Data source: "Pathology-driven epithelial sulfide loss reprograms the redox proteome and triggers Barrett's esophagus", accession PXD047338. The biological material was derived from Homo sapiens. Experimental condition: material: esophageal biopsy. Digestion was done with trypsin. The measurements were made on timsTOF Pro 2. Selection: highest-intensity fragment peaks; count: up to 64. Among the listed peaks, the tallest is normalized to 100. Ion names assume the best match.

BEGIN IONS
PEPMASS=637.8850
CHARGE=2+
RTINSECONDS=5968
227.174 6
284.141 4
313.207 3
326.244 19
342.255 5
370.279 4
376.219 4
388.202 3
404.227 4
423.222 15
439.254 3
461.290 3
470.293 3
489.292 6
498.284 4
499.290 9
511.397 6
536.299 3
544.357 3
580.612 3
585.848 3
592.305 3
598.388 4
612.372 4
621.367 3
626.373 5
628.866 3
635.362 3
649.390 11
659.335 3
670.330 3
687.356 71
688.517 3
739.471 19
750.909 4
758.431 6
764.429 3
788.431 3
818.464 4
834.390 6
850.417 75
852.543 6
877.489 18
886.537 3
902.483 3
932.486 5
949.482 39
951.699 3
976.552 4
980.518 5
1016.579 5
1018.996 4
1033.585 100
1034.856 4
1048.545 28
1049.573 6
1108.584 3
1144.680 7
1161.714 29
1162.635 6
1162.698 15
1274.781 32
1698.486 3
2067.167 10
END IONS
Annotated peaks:
423.22  y3+
439.25  y7++
536.30  y4+
598.39  a6+
626.37  b6+
649.39  y5+
739.47  b7+
764.43  y6+
852.54  b8+
877.49  y7+
976.55  y8+
1016.58  y9-NH3+
1033.59  y9+
1144.68  y10-NH3+
Likeliest peptide: LKGVIDLIFEK
Confidence: 0.99
PTMs: none; Molecular formula: C61H103N13O16; Backbone bonds with an ion: 7 of 10; Protein match: Eukaryotic translation initiation factor 4 gamma 1 (EIF4G1, Q04637); Residues: 794-804